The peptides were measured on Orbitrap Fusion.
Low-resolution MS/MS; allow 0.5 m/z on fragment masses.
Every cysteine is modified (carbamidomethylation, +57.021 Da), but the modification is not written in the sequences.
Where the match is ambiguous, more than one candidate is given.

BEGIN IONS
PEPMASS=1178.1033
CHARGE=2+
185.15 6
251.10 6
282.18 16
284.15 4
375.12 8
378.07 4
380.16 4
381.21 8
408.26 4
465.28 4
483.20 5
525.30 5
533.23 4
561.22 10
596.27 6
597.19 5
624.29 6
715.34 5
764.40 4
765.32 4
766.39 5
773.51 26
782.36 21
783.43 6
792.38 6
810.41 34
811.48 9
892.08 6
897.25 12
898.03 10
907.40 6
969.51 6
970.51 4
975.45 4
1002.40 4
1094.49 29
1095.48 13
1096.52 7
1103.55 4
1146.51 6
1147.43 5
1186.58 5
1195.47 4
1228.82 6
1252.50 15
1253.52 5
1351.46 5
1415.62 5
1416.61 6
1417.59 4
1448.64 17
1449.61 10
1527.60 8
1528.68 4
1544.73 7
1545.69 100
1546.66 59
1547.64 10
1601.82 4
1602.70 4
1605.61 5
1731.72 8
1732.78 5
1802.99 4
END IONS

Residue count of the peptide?
Its length is 22 residues.

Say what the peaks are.
185.15 y1+, 284.15 y2+, 381.21 y3+, 1094.49 y10+, 1195.47 y11+, 1252.50 y12+, 1351.46 y13+, 1448.64 y14+, 1545.69 y15+, 773.51 y15++, 1731.72 y16+, 624.29 b6+, 810.41 b7+, 907.40 b8+, 1103.55 b10+, 1527.60 y15-H2O+, 792.38 b7-H2O+, 525.30 a5+, 596.27 a6+, 782.36 a7+, 1601.82 a16+, 811.48 b7+ isotope, 1095.48 y10+ isotope, 1253.52 y12+ isotope, 1449.61 y14+ isotope, 1546.66 y15+ isotope, 1732.78 y16+ isotope

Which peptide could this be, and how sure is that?
K[Label:13C(6)15N(2)]ISSEAWPPVGTPPSSESEPVR[Label:13C(6)15N(4)]
Estimated confidence: very strong, 99%
Close rivals: none

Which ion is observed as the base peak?
Ion: y15+. m/z: 1545.69. Corresponds to the last 15 residues (PPVGTPPSSESEPVR), charge 1+.

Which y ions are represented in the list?
y1, y2, y3, y10, y11, y12, y13, y14, y15 and y16.

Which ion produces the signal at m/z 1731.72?
The peak at m/z 1731.72 is y16+: the last 16 residues (WPPVGTPPSSESEPVR), charge 1+.

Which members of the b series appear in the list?
b6, b7, b8 and b10.